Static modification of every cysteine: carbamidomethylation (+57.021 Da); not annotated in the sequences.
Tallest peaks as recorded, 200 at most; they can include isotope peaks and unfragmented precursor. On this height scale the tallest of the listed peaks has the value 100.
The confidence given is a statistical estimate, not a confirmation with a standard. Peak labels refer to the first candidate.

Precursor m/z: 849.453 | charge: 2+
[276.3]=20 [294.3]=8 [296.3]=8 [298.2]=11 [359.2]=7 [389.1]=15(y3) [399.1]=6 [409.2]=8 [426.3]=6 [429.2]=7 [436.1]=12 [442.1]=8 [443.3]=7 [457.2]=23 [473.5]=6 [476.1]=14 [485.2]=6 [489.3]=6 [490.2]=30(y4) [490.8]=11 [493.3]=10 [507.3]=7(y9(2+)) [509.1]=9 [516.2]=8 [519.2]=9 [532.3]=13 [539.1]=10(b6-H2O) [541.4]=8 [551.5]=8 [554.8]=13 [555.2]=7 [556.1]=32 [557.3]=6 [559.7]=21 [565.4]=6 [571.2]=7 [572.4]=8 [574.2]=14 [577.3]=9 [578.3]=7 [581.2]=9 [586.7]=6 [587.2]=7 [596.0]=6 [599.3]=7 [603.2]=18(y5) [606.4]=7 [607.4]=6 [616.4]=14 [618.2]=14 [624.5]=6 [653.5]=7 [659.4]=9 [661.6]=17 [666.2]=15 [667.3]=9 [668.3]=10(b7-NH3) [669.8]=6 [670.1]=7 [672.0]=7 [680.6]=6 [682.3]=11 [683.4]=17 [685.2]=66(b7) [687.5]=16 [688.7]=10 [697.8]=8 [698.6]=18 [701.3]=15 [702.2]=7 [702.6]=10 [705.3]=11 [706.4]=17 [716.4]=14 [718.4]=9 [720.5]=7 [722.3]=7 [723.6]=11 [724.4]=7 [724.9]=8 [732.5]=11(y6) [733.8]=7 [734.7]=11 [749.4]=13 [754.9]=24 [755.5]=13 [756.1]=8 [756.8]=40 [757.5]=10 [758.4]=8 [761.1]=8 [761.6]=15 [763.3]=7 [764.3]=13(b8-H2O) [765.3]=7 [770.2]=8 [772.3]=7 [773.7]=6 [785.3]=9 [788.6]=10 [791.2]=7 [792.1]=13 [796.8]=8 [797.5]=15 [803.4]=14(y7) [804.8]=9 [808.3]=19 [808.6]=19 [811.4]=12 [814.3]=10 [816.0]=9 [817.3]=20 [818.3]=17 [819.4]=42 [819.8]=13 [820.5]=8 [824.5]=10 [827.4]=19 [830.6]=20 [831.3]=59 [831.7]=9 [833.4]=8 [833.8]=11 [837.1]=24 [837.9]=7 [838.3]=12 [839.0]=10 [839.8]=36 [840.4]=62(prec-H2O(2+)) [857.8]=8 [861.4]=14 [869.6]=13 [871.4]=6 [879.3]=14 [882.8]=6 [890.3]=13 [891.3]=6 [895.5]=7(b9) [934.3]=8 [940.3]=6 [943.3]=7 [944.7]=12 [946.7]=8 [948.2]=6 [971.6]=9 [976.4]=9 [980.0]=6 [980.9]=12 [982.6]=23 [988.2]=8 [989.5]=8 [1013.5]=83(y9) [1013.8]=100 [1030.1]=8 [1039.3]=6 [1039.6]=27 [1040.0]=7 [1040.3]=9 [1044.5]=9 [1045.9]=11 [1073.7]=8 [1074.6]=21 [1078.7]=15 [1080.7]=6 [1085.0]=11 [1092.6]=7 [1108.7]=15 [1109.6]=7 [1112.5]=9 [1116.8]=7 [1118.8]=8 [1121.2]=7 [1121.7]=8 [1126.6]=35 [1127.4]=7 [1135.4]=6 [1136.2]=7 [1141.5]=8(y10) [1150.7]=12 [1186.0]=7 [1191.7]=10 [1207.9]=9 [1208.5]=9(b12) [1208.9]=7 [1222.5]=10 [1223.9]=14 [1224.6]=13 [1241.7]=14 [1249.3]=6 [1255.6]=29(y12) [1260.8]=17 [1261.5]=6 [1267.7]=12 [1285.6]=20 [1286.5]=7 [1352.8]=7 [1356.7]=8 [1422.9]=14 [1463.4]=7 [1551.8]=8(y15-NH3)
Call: EALEGGQPIAEITITR - high, 99%
Modifications: none
Explained intensity: 16%
Bond coverage: 8 of 15
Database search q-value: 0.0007
Source protein: Cilia- and flagella-associated protein 70 (AB1Y20_016234, A0AB34IC91)
Location: 269-284
Neutral mass: 1696.891 Da
Residues the ladder does not order: E1-E4, P8-I9, I14-R16

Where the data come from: Origin (species): Prymnesium parvum. The sample was digested using trypsin. Fragmentation was carried out by CID, with Orbitrap Fusion as the instrument. Fragment tolerance: 0.5 m/z.